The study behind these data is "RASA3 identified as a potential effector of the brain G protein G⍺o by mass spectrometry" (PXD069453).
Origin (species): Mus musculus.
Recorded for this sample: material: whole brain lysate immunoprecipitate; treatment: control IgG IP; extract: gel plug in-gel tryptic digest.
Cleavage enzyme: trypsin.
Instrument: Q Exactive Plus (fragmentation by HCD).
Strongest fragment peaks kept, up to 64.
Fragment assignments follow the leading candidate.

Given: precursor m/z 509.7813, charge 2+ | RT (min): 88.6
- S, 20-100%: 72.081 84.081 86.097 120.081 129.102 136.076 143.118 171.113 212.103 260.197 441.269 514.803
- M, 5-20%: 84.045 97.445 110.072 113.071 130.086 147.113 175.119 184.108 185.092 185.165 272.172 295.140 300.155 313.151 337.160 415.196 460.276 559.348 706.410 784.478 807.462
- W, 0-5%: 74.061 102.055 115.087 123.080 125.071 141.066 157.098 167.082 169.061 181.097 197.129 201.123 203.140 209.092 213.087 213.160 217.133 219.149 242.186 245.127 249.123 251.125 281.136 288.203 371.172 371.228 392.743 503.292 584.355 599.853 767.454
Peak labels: y1+ +K 147.113, y2+ +L 260.197, y4+ +AE 460.276, y5+ +V 559.348, y6+ +F 706.410, y7+ +T 807.462, b2+ +[Delta:H(2)C(2)]-AN 212.103, b3+ +T 313.151, y1-H2O+ 129.102, y1-NH3+ 130.086, y2-H2O+ 242.186, y3-H2O+ 371.228, b3-H2O+ 295.140, a2+ 184.108, int(VA-CO) 143.118, int(VA) 171.113, int(TF) 249.123, int(VAE) 300.155, immonium V 72.081, immonium T 74.061, immonium E-H2O 84.045, immonium K-NH3 84.081, immonium L/I 86.097, immonium E 102.055, immonium F 120.081
Best match: [Delta:H(2)C(2)]-ANTFVAELK (highly likely)
Modified residues: an acetaldehyde adduct on the N-terminus | Precursor error: -1.4 ppm | Explained intensity: 65% | Cleavages seen: 6 of 8 | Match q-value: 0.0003 | Protein's organism: Mus musculus | Residues whose order the peaks leave open: A1-N2, A6-E7